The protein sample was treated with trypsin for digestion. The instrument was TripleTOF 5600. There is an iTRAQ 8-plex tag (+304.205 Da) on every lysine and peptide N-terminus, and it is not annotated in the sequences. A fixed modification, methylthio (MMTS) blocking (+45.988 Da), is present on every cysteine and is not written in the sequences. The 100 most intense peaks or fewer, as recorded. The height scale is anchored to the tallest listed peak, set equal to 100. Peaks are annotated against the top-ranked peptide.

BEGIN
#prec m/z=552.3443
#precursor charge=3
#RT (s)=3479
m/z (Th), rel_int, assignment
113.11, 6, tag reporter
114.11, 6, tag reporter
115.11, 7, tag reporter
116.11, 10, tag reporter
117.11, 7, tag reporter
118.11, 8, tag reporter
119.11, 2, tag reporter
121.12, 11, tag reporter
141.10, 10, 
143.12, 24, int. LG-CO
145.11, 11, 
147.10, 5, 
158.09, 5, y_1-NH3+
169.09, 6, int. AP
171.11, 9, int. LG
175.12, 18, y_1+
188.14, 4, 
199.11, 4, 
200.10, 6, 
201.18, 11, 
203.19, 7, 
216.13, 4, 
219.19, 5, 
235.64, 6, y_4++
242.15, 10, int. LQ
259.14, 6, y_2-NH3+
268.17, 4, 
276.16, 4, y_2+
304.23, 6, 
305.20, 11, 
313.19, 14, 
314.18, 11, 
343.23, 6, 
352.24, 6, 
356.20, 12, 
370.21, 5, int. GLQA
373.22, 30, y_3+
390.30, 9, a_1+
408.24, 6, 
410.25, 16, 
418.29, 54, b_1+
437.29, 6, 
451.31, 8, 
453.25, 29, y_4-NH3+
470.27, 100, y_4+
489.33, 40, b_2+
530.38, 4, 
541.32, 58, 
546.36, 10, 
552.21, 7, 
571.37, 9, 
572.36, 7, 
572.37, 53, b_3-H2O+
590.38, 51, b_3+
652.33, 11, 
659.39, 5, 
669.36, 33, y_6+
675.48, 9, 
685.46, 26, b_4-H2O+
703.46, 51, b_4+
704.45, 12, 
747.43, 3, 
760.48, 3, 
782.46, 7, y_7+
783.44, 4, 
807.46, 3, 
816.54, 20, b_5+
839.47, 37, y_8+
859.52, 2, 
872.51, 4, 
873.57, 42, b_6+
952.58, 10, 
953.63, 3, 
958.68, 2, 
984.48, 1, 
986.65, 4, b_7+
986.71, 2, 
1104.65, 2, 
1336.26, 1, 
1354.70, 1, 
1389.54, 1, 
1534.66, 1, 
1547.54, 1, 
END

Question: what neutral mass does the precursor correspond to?
It comes to 1654.011 Da, via (m/z − 1.00728) × 3.

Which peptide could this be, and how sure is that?
* LATLLGLQAPPTR, almost certain, 99%

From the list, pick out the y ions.
y1, y2, y3, y4, y6, y7 and y8.

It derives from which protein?
Eukaryotic translation initiation factor 3 subunit A (EIF3A, Q14152), residues 355 to 367.

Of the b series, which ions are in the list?
b1, b2, b3, b4, b5, b6 and b7.